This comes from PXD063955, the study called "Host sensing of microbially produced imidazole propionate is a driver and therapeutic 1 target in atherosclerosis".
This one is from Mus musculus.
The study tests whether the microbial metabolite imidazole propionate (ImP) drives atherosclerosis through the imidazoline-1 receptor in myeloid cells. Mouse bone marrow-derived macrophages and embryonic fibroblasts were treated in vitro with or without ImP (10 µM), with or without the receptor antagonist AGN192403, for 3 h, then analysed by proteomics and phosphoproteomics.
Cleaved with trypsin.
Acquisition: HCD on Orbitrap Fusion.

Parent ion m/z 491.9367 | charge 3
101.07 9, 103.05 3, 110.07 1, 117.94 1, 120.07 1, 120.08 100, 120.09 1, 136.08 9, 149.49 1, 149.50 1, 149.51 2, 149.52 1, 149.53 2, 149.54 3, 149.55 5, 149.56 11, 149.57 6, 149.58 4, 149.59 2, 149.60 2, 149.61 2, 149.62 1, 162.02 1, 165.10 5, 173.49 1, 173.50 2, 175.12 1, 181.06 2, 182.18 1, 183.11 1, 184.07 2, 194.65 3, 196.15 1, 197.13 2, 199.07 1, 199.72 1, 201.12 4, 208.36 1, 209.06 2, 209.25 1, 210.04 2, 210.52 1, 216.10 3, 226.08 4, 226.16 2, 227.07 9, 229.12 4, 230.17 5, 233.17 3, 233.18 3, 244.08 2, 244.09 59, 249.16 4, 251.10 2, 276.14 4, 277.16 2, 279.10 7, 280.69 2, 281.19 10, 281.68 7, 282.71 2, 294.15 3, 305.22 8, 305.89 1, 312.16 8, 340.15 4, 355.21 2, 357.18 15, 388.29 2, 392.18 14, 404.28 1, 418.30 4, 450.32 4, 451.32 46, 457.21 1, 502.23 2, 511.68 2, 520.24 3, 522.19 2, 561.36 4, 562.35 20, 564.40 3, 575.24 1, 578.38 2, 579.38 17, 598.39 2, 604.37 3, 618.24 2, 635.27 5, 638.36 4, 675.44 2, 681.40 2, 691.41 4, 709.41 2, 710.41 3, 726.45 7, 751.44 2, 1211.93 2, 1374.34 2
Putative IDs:
1. DQIYDIFQK(tmtpro) [99%]
Mods: a TMTpro tag on K9
Elemental formula: C62[13C]7H105N13[15N]2O20
Precursor mass error: +3.2 ppm
From protein: Eukaryotic initiation factor 4A-I (Eif4a1, P60843)
Observed mass: 1472.788 Da
Order not shown by the fragments: D1-Q2
Peak labels:
  120.08 F immonium
  244.09 b2+
  451.32 y1+
  562.35 y2-NH3+
  579.38 y2+
  357.18 b3+
  392.18 int IYD
  136.08 Y immonium
  101.07 Q immonium
  227.07 b2-NH3+
  305.22 intact tag
  281.68 y2-NH3++
  279.10 int YD
  726.45 y3+
  635.27 b5+
  201.12 int DI-CO
  229.12 int DI
  226.08 b2-H2O+
  340.15 b3-NH3+
  561.36 y2-H2O+
  249.16 int IY-CO
  276.14 int FQ
  520.24 b4+
  216.10 a2+
  226.16 y1++
  277.16 int IY
  355.21 y3-NH3++
  502.23 b4-H2O+
  618.24 b5-NH3+
  251.10 int YD-CO